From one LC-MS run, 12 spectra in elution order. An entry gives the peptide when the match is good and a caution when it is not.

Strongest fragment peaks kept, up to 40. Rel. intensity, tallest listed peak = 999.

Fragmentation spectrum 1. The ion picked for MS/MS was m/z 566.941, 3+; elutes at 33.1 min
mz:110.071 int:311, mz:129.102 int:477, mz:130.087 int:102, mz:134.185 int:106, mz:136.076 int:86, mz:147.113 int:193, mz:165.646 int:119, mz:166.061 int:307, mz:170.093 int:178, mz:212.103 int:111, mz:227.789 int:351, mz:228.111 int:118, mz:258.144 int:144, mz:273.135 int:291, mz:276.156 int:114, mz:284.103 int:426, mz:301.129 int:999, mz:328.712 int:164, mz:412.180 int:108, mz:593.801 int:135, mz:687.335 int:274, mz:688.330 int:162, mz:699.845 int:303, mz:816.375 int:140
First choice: YHPDKNKEPNAEEK
Confidence in the match: fairly high
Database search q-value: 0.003 | From protein: DnaJ homolog subfamily B member 5 (Dnajb5, O89114) | Location: 31-44 | Stretches of unproven order: Y1-H2, P3-D4, K5-K7, P9-E12
Interpreted peaks: 147.11 y1, 276.16 y2, 687.34 y6, 816.38 y7, 593.80 y10++, 699.85 y12++, 301.13 b2, 129.10 y1-H2O, 130.09 y1-NH3, 258.14 y2-H2O, 273.14 a2, 212.10 internal PN, 412.18 internal EPNA, 110.07 imm. H, 136.08 imm. Y

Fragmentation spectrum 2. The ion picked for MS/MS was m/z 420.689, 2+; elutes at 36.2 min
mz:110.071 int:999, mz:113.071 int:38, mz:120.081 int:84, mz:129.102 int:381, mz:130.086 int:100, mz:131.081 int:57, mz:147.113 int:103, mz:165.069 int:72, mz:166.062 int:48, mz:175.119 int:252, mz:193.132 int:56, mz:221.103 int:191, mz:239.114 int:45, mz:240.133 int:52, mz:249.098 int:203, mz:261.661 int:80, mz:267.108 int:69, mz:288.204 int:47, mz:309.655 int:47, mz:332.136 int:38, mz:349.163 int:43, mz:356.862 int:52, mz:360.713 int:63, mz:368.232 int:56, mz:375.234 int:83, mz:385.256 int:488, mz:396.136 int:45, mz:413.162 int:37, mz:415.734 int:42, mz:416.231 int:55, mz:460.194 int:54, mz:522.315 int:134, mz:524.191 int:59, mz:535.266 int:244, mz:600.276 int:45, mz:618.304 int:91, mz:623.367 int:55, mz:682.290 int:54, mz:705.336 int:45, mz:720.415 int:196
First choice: ASM(ox)C(cam)SIR
Confidence in the match: high
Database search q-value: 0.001 | From protein: Calpastatin (Cast, P51125) | Location: 488-494 | Stretches of unproven order: A1-M3
Interpreted peaks: 175.12 y1, 288.20 y2, 375.23 y3, 535.27 y4, 618.30 y5-CH4SO, 705.34 y6-CH4SO, 131.08 a2

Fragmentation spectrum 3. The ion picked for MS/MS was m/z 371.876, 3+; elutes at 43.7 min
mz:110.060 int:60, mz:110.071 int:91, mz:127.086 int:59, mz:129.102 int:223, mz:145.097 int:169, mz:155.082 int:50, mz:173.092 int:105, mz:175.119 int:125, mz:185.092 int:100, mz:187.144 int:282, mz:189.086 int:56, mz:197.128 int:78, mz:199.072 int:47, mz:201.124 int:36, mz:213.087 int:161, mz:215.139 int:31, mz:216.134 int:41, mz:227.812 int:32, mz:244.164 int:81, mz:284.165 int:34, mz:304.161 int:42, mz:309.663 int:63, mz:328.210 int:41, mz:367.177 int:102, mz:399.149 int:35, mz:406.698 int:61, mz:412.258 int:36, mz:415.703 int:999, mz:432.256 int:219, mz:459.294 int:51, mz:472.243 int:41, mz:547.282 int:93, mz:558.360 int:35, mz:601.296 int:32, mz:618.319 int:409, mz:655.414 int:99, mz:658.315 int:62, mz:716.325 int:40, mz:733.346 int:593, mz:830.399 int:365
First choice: IDTEPVSKPK
Confidence in the match: fairly high
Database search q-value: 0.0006 | From protein: CD2-associated protein (Cd2ap, Q9JLQ0) | Location: 437-446 | Stretches of unproven order: I1-E4, S7-K8, P9-K10
Interpreted peaks: 244.16 y2, 459.29 y4, 558.36 y5, 655.41 y6, 328.21 y6++, 129.10 y1-H2O, 201.12 a2
Likely co-fragmented peptide: ATLPDADKER, charge 3, m/z 372.53; its peaks: 173.09 b2, 175.12 y1, 304.16 y2, 432.26 y3, 547.28 y4, 618.32 y5, 733.35 y6, 830.40 y7

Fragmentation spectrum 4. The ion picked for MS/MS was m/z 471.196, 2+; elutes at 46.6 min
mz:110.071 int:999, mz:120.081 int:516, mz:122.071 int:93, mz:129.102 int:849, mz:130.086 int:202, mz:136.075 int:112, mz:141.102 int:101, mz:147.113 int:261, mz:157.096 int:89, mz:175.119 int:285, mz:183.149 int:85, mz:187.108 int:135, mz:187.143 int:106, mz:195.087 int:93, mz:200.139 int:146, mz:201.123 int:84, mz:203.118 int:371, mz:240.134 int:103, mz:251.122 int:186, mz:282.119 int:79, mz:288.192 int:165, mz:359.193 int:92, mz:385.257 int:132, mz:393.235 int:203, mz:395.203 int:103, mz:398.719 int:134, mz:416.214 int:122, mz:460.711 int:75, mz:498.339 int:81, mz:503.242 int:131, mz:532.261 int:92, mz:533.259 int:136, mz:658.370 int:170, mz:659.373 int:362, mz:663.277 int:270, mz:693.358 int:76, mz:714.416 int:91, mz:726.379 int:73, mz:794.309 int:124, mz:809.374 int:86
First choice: FMC(cam)SGPDK
Confidence in the match: high
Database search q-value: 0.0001 | From protein: Nonsense-mediated mRNA decay factor SMG8 (Smg8, Q8VE18) | Location: 859-866 | Stretches of unproven order: P6-D7
Interpreted peaks: 147.11 y1, 359.19 y3, 416.21 y4, 503.24 y5, 663.28 y6, 794.31 y7, 129.10 y1-H2O, 130.09 y1-NH3, 251.12 a2, 120.08 imm. F
Likely co-fragmented peptide: SGHC(cam)IPLR, charge 2, m/z 470.24; its peaks: 175.12 y1, 282.12 b3, 385.26 y3, 498.34 y4, 658.37 y5

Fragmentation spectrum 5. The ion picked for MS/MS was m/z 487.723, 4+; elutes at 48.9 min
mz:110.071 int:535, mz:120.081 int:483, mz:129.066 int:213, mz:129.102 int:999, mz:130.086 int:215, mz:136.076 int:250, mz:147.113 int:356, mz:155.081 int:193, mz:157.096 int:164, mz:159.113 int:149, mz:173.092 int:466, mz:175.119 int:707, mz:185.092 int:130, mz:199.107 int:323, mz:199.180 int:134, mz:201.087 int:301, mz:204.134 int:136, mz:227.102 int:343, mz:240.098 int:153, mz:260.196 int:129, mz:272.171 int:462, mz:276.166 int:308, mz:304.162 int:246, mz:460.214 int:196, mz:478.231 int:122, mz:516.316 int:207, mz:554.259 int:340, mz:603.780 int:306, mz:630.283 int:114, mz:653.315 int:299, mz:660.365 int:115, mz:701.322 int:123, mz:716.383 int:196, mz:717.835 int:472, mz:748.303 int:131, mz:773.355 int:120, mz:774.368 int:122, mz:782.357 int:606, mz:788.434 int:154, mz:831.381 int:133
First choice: AESPEEVAC(cam)RKEEEER
Confidence in the match: high
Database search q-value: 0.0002 | From protein: E3 ubiquitin-protein ligase HUWE1 (Huwe1, Q7TMY8) | Location: 1393-1408 | Stretches of unproven order: A1-E2, A8-E14
Interpreted peaks: 175.12 y1, 304.16 y2, 603.78 y9++, 653.32 y10++, 717.84 y11++, 782.36 y12++, 554.26 y13+++, 201.09 b2, 773.36 y12-H2O++, 173.09 a2

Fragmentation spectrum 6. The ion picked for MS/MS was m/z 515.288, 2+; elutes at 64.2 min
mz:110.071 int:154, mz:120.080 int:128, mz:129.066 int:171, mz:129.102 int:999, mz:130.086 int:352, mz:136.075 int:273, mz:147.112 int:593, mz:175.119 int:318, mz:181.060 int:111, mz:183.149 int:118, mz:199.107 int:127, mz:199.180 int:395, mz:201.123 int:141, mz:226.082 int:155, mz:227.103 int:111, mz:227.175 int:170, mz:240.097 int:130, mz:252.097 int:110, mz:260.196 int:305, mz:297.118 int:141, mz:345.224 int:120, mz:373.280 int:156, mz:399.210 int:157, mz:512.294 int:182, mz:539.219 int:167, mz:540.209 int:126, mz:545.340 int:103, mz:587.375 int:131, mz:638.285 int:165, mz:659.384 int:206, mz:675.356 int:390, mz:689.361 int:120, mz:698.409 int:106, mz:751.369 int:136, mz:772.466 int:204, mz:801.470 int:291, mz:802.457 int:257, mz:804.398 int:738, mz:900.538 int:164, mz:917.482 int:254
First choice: EQLNTVGLR
Confidence in the match: fairly high
Competing matches: QNAQDVLLK picked at isotope +1 (very low)
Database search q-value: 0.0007 | From protein: Serine/threonine-protein kinase TBK1 (Tbk1, Q9WUN2) | Location: 385-393 | Stretches of unproven order: E1-Q2, T5-V6, G7-L8
Interpreted peaks, taking the likeliest candidate: 175.12 y1, 345.22 y3, 545.34 y5, 659.38 y6, 772.47 y7, 240.10 b2-H2O

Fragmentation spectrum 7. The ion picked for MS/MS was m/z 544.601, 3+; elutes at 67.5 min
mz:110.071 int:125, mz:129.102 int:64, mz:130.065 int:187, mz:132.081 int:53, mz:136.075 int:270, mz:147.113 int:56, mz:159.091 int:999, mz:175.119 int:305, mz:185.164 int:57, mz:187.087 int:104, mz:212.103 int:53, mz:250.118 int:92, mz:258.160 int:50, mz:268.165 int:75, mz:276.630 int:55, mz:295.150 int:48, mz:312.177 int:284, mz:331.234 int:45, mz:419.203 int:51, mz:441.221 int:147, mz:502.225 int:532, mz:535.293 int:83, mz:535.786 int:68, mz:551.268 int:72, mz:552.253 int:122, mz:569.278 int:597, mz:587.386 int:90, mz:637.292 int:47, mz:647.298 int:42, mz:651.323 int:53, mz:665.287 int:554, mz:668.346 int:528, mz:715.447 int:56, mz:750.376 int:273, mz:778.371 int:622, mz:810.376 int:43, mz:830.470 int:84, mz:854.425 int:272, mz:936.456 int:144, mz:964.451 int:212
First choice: ERTDYLWVQEHR
Confidence in the match: high
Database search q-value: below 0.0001 | Stretches of unproven order: E1-D4
Interpreted peaks: 175.12 y1, 312.18 y2, 441.22 y3, 569.28 y4, 668.35 y5, 854.43 y6, 502.23 b4, 665.29 b5, 778.37 b6, 964.45 b7, 295.15 y2-NH3, 551.27 y4-H2O, 552.25 y4-NH3, 276.63 y4-NH3++, 651.32 y5-NH3, 419.20 y6-NH3++, 637.29 a5, 750.38 a6, 936.46 a7, 110.07 imm. H, 136.08 imm. Y, 159.09 imm. W

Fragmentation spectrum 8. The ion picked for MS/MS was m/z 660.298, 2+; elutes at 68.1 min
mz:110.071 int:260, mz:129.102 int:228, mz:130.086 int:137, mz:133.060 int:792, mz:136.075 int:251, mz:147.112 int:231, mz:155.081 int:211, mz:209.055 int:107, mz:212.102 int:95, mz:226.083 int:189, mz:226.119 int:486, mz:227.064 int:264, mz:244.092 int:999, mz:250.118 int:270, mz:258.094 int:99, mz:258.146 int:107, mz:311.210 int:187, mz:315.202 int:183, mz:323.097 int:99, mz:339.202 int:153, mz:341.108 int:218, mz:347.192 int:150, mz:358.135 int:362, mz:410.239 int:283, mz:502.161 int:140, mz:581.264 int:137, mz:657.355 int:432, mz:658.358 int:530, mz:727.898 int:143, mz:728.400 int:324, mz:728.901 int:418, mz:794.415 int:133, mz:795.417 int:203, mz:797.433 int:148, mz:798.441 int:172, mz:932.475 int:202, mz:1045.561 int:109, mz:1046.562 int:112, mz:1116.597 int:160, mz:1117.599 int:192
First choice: SAPC(cam)EDPFTPAK
Confidence in the match: fairly high
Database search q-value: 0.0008 | From protein: Nuclear pore complex protein Nup153 (Nup153, E9Q3G8) | Location: 586-597 | Stretches of unproven order: S1-A2, P3-T9, P10-A11
Interpreted peaks: 147.11 y1, 315.20 y3, 581.26 y10++, 129.10 y1-H2O, 130.09 y1-NH3

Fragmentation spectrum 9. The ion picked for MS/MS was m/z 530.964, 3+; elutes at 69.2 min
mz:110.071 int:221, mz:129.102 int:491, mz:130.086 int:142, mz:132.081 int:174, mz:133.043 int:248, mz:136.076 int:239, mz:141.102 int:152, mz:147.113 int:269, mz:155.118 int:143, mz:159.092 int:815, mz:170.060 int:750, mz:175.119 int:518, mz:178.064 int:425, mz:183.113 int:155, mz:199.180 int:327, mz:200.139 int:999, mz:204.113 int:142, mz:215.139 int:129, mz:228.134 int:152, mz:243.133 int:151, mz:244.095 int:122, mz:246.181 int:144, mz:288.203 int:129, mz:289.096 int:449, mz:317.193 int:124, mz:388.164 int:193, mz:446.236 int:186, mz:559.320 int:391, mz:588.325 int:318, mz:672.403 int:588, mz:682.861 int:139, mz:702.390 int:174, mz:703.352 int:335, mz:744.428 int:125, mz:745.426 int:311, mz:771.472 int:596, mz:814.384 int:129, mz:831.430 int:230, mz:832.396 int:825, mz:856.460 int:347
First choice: LIELYKEAGVGKDR
Confidence in the match: fairly high
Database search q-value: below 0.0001 | From protein: Transaldolase (Taldo1, Q93092) | Location: 125-138 | Stretches of unproven order: E3-K6, A8-D13
Interpreted peaks: 175.12 y1, 702.39 y7, 831.43 y8, 682.86 y12++, 199.18 a2, 136.08 imm. Y
Likely co-fragmented peptide: C(cam)QVLLEAAR, charge 2, m/z 530.28; its peaks: 289.10 b2, 317.19 y3, 388.16 b3, 446.24 y4, 559.32 y5, 672.40 y6, 771.47 y7

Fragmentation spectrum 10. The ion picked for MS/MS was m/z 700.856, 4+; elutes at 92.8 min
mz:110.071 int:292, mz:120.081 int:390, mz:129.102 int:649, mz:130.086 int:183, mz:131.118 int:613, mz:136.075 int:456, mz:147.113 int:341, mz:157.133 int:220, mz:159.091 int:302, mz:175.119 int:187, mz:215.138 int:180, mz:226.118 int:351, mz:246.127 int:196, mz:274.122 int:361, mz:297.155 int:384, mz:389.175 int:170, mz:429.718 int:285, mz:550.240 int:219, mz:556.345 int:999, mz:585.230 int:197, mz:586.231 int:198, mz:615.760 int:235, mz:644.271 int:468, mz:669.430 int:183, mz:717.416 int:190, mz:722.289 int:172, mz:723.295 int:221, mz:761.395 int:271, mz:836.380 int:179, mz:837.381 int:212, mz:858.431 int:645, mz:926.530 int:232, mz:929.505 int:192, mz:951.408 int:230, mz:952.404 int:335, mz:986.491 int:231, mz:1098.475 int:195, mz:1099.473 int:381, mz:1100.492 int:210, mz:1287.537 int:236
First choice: LC(cam)YNSNHENLKPQYLEQLPAQLK
Confidence in the match: low
Interpreted peaks: 147.11 y1, 556.35 y5, 669.43 y6, 926.53 y8, 274.12 b2, 129.10 y1-H2O, 130.09 y1-NH3, 246.13 a2, 297.16 internal PAQ, 110.07 imm. H, 136.08 imm. Y

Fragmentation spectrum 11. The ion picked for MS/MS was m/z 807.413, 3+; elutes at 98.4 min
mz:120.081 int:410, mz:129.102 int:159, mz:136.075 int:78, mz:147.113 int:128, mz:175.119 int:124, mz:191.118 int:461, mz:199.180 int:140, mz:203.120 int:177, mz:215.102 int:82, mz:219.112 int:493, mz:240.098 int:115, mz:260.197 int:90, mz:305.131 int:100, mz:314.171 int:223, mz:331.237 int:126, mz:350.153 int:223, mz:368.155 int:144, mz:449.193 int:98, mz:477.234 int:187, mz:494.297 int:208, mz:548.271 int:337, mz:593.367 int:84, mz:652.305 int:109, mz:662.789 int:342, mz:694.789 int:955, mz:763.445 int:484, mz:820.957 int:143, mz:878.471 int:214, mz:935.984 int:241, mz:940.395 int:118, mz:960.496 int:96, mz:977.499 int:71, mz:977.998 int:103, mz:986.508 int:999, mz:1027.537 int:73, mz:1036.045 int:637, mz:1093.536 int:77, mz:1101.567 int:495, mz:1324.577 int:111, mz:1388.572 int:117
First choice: AFMVTDDDIRKQEELVQQVR
Confidence in the match: fairly high
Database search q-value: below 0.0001 | From protein: Methyl-CpG-binding domain protein 3 (Mbd3, Q9Z2D8) | Location: 217-236 | Stretches of unproven order: A1-F2, I9-V19
Interpreted peaks: 175.12 y1, 763.45 y12++, 820.96 y13++, 878.47 y14++, 935.98 y15++, 986.51 y16++, 1036.05 y17++, 1101.57 y18++, 219.11 b2, 350.15 b3, 977.50 y16-H2O++, 978.00 y16-NH3++, 1027.54 y17-NH3++, 191.12 a2, 120.08 imm. F

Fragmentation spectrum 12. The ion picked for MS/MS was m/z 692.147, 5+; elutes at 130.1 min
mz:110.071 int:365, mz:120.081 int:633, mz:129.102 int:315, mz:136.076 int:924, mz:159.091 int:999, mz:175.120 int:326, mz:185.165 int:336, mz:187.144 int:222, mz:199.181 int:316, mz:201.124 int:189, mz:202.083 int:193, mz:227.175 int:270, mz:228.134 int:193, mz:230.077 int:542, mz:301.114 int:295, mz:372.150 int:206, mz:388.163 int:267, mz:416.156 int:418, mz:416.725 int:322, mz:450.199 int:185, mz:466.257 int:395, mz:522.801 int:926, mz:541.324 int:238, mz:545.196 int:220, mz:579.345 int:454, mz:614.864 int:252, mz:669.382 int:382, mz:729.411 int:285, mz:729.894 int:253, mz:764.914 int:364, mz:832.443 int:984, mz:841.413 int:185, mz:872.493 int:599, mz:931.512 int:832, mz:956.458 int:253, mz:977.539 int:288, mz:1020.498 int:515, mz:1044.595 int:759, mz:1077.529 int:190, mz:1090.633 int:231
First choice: NDWETTIENFHVVETLADNAIIVYQTHKR
Confidence in the match: fairly high
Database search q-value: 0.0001 | From protein: Ceramide transfer protein (Cert1, Q9EQG9) | Location: 469-497 | Stretches of unproven order: N1-D2, T5-L16, D18-N19, T26-K28
Interpreted peaks: 175.12 y1, 541.32 y4, 669.38 y5, 832.44 y6, 416.73 y6++, 931.51 y7, 466.26 y7++, 1044.60 y8, 522.80 y8++, 579.35 y9++, 614.86 y10++, 729.41 y12++, 764.91 y13++, 230.08 b2, 416.16 b3, 545.20 b4, 977.54 y17-NH3++, 956.46 b16-NH3++, 202.08 a2, 388.16 a3, 199.18 internal II-CO, 227.18 internal II, 301.11 internal ADN, 372.15 internal ADNA, 110.07 imm. H, 120.08 imm. F, 136.08 imm. Y, 159.09 imm. W

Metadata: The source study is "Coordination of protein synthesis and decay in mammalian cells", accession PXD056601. The sample originates from Mus musculus. Proteins were cut into peptides with trypsin. The peptide ions were fragmented by HCD; the mass spectrometer was Orbitrap Exploris 480.